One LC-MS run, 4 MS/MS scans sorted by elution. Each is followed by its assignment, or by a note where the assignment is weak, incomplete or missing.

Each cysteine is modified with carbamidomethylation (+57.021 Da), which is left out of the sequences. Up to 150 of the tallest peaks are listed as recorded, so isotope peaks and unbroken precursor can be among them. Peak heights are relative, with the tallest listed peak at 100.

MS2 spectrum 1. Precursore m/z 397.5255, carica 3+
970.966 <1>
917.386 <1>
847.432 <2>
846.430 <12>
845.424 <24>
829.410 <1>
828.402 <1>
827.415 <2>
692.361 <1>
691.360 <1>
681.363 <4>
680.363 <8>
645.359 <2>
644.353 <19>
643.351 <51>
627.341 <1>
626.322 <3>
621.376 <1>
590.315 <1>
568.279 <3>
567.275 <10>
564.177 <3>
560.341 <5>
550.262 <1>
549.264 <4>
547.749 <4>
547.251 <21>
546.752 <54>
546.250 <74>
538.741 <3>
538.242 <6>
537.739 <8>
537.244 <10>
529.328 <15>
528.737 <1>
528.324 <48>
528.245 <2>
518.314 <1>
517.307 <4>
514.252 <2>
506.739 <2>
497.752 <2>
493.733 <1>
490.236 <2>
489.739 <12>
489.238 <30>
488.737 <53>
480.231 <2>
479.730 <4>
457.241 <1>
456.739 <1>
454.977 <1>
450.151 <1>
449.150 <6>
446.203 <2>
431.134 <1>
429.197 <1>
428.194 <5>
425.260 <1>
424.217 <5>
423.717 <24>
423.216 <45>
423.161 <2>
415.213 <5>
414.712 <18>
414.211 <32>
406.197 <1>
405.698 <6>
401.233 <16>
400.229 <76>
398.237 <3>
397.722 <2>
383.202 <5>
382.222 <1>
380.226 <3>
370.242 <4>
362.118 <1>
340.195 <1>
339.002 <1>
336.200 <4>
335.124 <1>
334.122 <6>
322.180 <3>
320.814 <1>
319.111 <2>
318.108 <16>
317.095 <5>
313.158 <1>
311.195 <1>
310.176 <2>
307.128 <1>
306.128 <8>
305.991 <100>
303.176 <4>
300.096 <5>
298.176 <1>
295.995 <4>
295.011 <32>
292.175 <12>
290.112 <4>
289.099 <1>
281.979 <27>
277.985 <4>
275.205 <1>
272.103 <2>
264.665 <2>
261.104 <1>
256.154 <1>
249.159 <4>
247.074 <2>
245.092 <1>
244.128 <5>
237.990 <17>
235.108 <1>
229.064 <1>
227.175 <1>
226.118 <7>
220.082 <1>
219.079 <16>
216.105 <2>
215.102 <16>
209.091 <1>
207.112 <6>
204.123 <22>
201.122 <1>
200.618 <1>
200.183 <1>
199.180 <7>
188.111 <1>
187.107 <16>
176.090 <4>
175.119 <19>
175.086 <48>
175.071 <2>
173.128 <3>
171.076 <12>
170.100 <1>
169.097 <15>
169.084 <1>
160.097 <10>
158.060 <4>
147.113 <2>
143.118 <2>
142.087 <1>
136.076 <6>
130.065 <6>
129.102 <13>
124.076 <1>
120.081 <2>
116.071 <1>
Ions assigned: 175.119 [y_1 +R] | 303.176 [y_2 +Q] | 400.229 [y_3 +P] | 200.618 [y_3(2+)] | 528.324 [y_4 +K] | 264.665 [y_4(2+)] | 643.351 [y_5 +D] | 322.180 [y_5(2+)] | 845.424 [y_6 +W(+15.99)] | 423.216 [y_6(2+)] | 488.737 [y_7(2+) +M] | 546.250 [y_8(2+) +D] | 215.102 [b_2 +VD] | 382.222 [y_3-18] | 383.202 [y_3-17] | 256.154 [y_4-17(2+)] | 626.322 [y_5-17] | 827.415 [y_6-18] | 828.402 [y_6-17] | 414.211 [y_6-18(2+)] | 479.730 [y_7-18(2+)] | 537.244 [y_8-18(2+)] | 537.739 [y_8-17(2+)] | 187.107 [a_2] | 219.079 [DM-28 internal] | 226.118 [PQ internal] | 244.128 [DK internal] | 247.074 [DM internal] | 290.112 [W(+15.99)D-28 internal] | 306.128 [MW(+15.99)-28 internal] | 318.108 [W(+15.99)D internal] | 334.122 [MW(+15.99) internal] | 446.203 [W(+15.99)DK internal] | 449.150 [DMW(+15.99) internal] | 564.177 [DMW(+15.99)D internal] | 188.111 [a_2+i] | 216.105 [b_2+i] | 220.082 [DM-28 internal+i] | 307.128 [MW(+15.99)-28 internal+i] | 319.111 [W(+15.99)D internal+i] | 335.124 [MW(+15.99) internal+i] | 401.233 [y_3+i] | 414.712 [y_6-18(2+)+i] | 415.213 [y_6-18(2+)+2i] | 423.717 [y_6(2+)+i] | 424.217 [y_6(2+)+2i] | 450.151 [DMW(+15.99) internal+i] | 480.231 [y_7-18(2+)+i] | 489.238 [y_7(2+)+i] | 489.739 [y_7(2+)+2i] | 490.236 [y_7(2+)+3i] | 529.328 [y_4+i] | 538.242 [y_8-17(2+)+i] | 538.741 [y_8-17(2+)+2i] | 546.752 [y_8(2+)+i] | 547.251 [y_8(2+)+2i] | 547.749 [y_8(2+)+3i] | 644.353 [y_5+i] | 645.359 [y_5+2i] | 829.410 [y_6-17+i] | 846.430 [y_6+i] | 847.432 [y_6+2i]
Proposed peptides:
1) VDMW(+15.99)DKPQR, 98%
Intensity explained: 63%; Neutral mass: 1189.555 Da

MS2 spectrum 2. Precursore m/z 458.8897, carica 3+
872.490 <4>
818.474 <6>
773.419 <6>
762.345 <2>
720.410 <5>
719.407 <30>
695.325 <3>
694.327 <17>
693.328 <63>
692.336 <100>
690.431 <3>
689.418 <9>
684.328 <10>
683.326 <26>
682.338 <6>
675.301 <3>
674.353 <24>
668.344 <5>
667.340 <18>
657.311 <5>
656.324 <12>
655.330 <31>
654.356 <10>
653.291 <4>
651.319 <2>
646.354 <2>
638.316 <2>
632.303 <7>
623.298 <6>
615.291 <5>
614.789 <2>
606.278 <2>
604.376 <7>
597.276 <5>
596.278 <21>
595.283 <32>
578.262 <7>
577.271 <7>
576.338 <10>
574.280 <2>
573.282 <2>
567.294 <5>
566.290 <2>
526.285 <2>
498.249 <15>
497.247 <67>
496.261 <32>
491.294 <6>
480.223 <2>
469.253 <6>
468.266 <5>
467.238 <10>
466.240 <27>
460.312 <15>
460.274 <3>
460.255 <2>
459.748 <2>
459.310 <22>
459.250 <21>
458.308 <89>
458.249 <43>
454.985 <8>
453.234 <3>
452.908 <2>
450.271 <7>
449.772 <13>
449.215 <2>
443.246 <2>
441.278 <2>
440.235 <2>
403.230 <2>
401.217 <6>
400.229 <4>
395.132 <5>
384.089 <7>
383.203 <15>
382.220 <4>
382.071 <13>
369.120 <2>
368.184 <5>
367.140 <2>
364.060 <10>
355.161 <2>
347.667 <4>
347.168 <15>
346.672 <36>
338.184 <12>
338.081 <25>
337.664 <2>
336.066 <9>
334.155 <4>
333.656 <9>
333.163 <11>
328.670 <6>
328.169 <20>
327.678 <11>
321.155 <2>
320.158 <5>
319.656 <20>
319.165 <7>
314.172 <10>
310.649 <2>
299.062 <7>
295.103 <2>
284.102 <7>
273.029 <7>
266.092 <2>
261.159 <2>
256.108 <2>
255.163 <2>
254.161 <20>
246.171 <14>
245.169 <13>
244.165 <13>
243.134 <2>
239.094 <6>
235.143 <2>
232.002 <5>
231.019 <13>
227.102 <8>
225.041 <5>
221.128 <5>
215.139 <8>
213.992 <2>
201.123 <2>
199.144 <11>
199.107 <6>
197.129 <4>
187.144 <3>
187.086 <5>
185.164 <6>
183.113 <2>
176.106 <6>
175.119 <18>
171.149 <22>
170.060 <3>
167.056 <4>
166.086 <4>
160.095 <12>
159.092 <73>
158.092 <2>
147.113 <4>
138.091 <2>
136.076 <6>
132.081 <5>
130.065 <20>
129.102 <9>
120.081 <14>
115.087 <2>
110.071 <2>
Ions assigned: 175.119 [y_1 +R] | 338.184 [y_2 +Y] | 466.240 [y_3 +Q] | 595.283 [y_4 +E] | 692.336 [y_5 +P] | 346.672 [y_5(2+)] | 254.161 [b_2 +RP] | 382.220 [b_3 +Q] | 497.247 [b_4 +N(+0.98)] | 683.326 [b_5 +W] | 158.092 [y_1-17] | 321.155 [y_2-17] | 449.215 [y_3-17] | 577.271 [y_4-18] | 578.262 [y_4-17] | 337.664 [y_5-18(2+)] | 480.223 [b_4-17] | 333.163 [b_5-18(2+)] | 333.656 [b_5-17(2+)] | 469.253 [a_4] | 655.330 [a_5] | 355.161 [PEQ internal] | 136.076 [imm Y] | 159.092 [imm W] | 160.095 [imm W+i] | 255.163 [b_2+i] | 334.155 [b_5-17(2+)+i] | 498.249 [b_4+i] | 684.328 [b_5+i]
Proposed peptides:
1) RPQN(+0.98)WPEQYR, 65%
2) RPQ(+0.98)NWPEQYR, 30%
Neutral mass: 1373.647 Da

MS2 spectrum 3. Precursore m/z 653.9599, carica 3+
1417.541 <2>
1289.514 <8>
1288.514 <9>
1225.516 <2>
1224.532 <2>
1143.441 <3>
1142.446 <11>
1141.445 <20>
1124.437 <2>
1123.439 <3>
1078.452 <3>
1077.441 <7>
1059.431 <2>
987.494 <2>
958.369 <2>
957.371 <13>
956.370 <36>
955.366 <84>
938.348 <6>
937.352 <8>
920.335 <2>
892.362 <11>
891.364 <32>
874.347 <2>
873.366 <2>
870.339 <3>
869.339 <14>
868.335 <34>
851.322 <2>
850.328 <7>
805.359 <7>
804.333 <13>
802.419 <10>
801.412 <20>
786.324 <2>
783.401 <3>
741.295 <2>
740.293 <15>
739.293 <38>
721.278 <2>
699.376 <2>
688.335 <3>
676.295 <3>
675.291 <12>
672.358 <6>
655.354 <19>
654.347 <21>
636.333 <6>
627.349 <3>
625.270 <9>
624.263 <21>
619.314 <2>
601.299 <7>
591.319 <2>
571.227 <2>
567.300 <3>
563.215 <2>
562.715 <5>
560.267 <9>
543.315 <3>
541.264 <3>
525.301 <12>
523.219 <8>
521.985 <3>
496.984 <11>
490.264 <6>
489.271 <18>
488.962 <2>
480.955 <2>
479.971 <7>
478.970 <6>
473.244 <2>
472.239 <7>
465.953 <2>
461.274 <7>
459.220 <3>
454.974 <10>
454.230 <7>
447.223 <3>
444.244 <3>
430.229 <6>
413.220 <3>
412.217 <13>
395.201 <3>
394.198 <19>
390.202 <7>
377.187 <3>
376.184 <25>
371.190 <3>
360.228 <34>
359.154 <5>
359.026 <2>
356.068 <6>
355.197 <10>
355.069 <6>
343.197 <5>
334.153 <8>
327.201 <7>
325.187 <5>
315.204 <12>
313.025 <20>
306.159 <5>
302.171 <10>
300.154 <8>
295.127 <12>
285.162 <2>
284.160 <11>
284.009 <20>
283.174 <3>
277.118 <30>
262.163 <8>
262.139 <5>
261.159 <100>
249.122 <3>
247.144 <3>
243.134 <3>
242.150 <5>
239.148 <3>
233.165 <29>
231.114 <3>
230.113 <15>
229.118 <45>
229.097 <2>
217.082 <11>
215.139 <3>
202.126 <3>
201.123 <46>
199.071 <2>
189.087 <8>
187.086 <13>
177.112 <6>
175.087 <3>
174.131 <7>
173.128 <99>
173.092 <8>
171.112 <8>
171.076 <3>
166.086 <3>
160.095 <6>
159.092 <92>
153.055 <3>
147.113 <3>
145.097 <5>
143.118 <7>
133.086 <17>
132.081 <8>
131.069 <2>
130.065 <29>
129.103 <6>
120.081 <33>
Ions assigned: 147.113 [y_1 +K] | 262.139 [y_2 +D] | 376.184 [y_3 +N] | 523.219 [y_4 +M(+15.99)] | 624.263 [y_5 +T] | 739.293 [y_6 +D] | 868.335 [y_7 +E] | 955.366 [y_8 +S] | 1141.445 [y_9 +W] | 571.227 [y_9(2+)] | 1288.514 [y_10 +F] | 201.123 [b_2 +SL] | 302.171 [b_3 +T] | 430.229 [b_5 +AG] | 543.315 [b_6 +L] | 672.358 [b_7 +E] | 129.103 [y_1-18] | 359.154 [y_3-17] | 459.220 [y_4-64] | 560.267 [y_5-64] | 675.291 [y_6-64] | 721.278 [y_6-18] | 804.333 [y_7-64] | 850.328 [y_7-18] | 891.364 [y_8-64] | 937.352 [y_8-18] | 1077.441 [y_9-64] | 1123.439 [y_9-18] | 562.715 [y_9-17(2+)] | 284.160 [b_3-18] | 355.197 [b_4-18] | 412.217 [b_5-18] | 525.301 [b_6-18] | 801.412 [b_8-18] | 987.494 [b_9-18] | 173.128 [a_2] | 143.118 [GL-28 internal] | 145.097 [TA-28 internal] | 171.112 [GL internal] | 173.092 [TA internal] | 189.087 [SE-28 internal] | 199.071 [SE-18 internal] | 215.139 [LT internal] | 217.082 [SE internal] | 230.113 [TAG internal] | 242.150 [AGL internal] | 243.134 [LE internal] | 249.122 [EF-28 internal] | 277.118 [EF internal] | 300.154 [GLE internal] | 306.159 [FW-28 internal] | 334.153 [FW internal] | 343.197 [LTAG internal] | 371.190 [AGLE internal] | 390.202 [LEF internal] | 447.223 [GLEF internal] | 120.081 [imm F] | 159.092 [imm W] | 160.095 [imm W+i] | 174.131 [a_2+i] | 202.126 [b_2+i] | 231.114 [TAG internal+i] | 285.162 [b_3-18+i] | 377.187 [y_3+i] | 413.220 [b_5-18+i] | 563.215 [y_9-17(2+)+i] | 625.270 [y_5+i] | 676.295 [y_6-64+i] | 740.293 [y_6+i] | 741.295 [y_6+2i] | 802.419 [b_8-18+i] | 869.339 [y_7+i] | 870.339 [y_7+2i] | 892.362 [y_8-64+i] | 938.348 [y_8-18+i] | 956.370 [y_8+i] | 957.371 [y_8+2i] | 958.369 [y_8+3i] | 1078.452 [y_9-64+i] | 1124.437 [y_9-18+i] | 1142.446 [y_9+i] | 1143.441 [y_9+2i] | 1289.514 [y_10+i]
Proposed peptides:
1) SLTAGLEFWSEDTM(+15.99)NDK, 99%
Intensity explained: 63%; Neutral mass: 1958.858 Da

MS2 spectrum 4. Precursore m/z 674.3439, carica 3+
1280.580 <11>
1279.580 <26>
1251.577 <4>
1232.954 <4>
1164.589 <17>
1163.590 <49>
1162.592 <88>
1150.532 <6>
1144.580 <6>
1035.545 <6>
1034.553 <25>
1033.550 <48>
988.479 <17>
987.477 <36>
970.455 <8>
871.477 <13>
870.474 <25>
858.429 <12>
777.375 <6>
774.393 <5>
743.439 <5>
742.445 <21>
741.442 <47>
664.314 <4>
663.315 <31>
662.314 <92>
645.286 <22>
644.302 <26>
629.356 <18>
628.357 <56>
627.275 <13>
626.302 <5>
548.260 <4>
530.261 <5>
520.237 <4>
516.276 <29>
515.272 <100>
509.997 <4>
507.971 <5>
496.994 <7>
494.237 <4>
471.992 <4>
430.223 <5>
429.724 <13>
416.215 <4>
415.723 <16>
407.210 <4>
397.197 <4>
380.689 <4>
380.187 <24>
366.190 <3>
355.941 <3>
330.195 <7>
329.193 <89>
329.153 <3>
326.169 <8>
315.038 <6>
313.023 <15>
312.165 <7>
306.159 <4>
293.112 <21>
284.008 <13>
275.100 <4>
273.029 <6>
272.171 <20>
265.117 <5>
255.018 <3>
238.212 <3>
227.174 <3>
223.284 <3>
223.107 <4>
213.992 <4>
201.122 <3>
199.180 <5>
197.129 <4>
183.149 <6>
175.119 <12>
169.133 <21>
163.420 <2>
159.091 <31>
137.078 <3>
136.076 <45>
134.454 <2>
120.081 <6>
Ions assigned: 175.119 [y_1 +R] | 272.171 [y_2 +P] | 329.193 [y_3 +G] | 515.272 [y_4 +W] | 628.357 [y_5 +L] | 741.442 [y_6 +L] | 870.474 [y_7 +E] | 1033.550 [y_8 +Y] | 1162.592 [y_9 +E] | 662.314 [b_6] | 858.429 [b_8 +PV] | 987.477 [b_9 +E] | 1150.532 [b_10 +Y] | 1279.580 [b_11 +E] | 312.165 [y_3-17] | 1144.580 [y_9-18] | 530.261 [b_5-18] | 644.302 [b_6-18] | 645.286 [b_6-17] | 970.455 [b_9-17] | 183.149 [a_2] | 169.133 [PV-28 internal] | 197.129 [PV internal] | 199.180 [LL-28 internal] | 201.122 [LS internal] | 227.174 [LL internal] | 265.117 [EY-28 internal] | 275.100 [EY-18 internal] | 293.112 [EY internal] | 326.169 [PVE internal] | 136.076 [imm Y] | 159.091 [imm W] | 137.078 [imm Y+i] | 330.195 [y_3+i] | 516.276 [y_4+i] | 629.356 [y_5+i] | 663.315 [b_6+i] | 664.314 [b_6+2i] | 742.445 [y_6+i] | 871.477 [y_7+i] | 988.479 [b_9+i] | 1034.553 [y_8+i] | 1163.590 [y_9+i] | 1164.589 [y_9+2i] | 1280.580 [b_11+i]
Proposed peptides:
1) PLSYSNPVEYELLWGPR selected as M+1, 90%
Intensity explained: 83%; Neutral mass: 2020.010 Da (M+1 peak)

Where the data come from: The sample material stems from Homo sapiens. The sample was digested using trypsin. Fragmentation mode: HCD.